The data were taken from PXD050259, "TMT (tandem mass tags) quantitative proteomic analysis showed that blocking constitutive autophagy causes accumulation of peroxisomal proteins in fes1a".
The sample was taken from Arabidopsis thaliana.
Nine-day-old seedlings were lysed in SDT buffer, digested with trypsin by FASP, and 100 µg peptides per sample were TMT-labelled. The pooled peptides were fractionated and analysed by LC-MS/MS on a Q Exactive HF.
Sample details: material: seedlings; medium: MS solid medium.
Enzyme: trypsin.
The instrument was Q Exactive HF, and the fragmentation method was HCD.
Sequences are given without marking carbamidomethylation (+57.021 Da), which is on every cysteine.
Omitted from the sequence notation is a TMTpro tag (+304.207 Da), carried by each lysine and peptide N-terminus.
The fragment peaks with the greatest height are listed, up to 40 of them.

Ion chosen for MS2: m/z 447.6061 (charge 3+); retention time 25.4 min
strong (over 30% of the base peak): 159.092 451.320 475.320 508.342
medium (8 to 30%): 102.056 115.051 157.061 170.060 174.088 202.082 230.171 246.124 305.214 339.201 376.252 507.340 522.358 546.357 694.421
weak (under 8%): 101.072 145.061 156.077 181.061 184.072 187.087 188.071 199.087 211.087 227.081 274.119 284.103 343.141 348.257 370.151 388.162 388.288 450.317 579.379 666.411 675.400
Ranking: {"AVAESGAK": 0.99}
Modifications: only the fixed ones
Formula: C46[13C]14H103N11[15N]4O18
Calculated mass: 1339.7957 Da
Matched intensity: 30%
Bond coverage: 7 of 7
Taxon: Arabidopsis thaliana
Measured neutral mass: 1339.796 Da
Residues whose order the peaks leave open: none
Fragment annotation:
ion	m/z
imm E	102.056
intact tag	305.214
a1	348.257
b1	376.252
y1	451.320
b2	475.320
y2	522.358
b3	546.357
y3	579.379
y4	666.411
b4	675.400